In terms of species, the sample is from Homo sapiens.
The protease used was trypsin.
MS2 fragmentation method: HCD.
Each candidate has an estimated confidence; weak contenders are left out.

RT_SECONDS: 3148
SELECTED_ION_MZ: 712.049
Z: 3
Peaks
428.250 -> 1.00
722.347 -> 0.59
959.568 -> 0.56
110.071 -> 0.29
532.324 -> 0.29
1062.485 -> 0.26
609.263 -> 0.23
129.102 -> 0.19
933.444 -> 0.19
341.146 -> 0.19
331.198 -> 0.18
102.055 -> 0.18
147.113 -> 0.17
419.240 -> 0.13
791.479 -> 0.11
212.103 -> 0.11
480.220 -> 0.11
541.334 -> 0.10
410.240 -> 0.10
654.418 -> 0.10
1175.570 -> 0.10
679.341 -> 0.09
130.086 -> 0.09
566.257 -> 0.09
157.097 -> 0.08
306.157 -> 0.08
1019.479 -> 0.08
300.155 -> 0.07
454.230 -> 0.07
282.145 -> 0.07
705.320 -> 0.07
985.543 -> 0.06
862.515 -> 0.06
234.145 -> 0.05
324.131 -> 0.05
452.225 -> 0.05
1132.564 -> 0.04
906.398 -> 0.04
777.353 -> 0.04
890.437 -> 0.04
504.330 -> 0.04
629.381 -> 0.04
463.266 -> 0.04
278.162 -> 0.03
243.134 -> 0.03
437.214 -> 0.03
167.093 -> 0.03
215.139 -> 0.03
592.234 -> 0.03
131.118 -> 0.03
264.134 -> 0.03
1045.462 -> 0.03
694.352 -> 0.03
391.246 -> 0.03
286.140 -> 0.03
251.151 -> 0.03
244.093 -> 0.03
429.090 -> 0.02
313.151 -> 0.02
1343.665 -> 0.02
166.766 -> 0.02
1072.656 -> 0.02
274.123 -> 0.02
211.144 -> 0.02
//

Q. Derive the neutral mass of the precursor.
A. By the relation M = (m/z − 1.00728) × 3, M is 2133.125 Da.

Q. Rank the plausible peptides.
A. (+43.01)-LEGHELPNELPAHLLPPSK (prob. 0.99)

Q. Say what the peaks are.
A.
  102.055 immonium E
  110.071 immonium H
  129.102 a1
  130.086 y1-NH3
  147.113 y1
  157.097 b1
  211.144 internal LP
  212.103 internal PN
  215.139 internal EL-CO
  234.145 y2
  243.134 internal EL
  244.093 internal NE
  251.151 internal HL
  264.134 internal PPS-H2O
  282.145 internal PPS
  286.140 b2
  306.157 internal PAH
  324.131 internal EGH
  331.198 y3
  341.146 internal PNE
  410.240 y4-H2O
  419.240 internal LPAH
  428.250 y4
  437.214 internal GHEL
  452.225 a4
  454.230 internal ELPN
  480.220 b4
  532.324 internal PAHLL
  541.334 y5
  609.263 b5
  629.381 internal PAHLLP
  654.418 y6
  694.352 a6
  722.347 b6
  791.479 y7
  862.515 y8
  933.444 b8
  959.568 y9
  1045.462 b9-NH3
  1062.485 b9
  1072.656 y10
  1175.570 b10
  1343.665 b12